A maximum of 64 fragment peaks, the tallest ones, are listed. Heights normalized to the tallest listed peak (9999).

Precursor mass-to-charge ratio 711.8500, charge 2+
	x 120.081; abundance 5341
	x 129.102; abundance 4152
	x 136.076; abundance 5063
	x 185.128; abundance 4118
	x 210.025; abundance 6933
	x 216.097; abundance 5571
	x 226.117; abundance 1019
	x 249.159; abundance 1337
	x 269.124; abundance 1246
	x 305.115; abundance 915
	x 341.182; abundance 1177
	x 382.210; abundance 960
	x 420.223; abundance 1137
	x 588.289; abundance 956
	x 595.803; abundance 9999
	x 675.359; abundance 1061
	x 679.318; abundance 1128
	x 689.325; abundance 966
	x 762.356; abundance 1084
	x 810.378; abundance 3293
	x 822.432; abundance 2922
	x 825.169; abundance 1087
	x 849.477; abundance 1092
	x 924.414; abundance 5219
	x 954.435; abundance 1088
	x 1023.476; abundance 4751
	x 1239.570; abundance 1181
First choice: LASQVNGGEFSWK
Confidence: fairly confident
Elemental formula: C64H95N17O20; Calculated monoisotopic mass: 1421.6939 Da; Precursor error: -6.0 ppm; Matched intensity: 40%; Protein match: Importin N-terminal domain-containing protein (xpo-1, Q23089); Residues: 490-502; Species: Caenorhabditis elegans; Measured neutral mass: 1421.685 Da; Order taken from the database: L1-A2, S3-Q4, G7-F10, S11-K13
Interpreted peaks: 420.223 -> y3 +SWK; 810.378 -> y7; 924.414 -> y8 +N; 1023.476 -> y9 +V; 185.128 -> b2 +LA; 129.102 -> y1-H2O; 679.318 -> y5-NH3; 382.210 -> b4-H2O; 120.081 -> imm. F

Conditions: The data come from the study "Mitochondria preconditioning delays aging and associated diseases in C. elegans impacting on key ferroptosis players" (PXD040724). The origin of the sample is Caenorhabditis elegans. Recorded for this sample: material: whole worms; extract: tryptic digest of worm lysate. Proteins were subjected to digestion with trypsin. Instrument of acquisition: Q Exactive.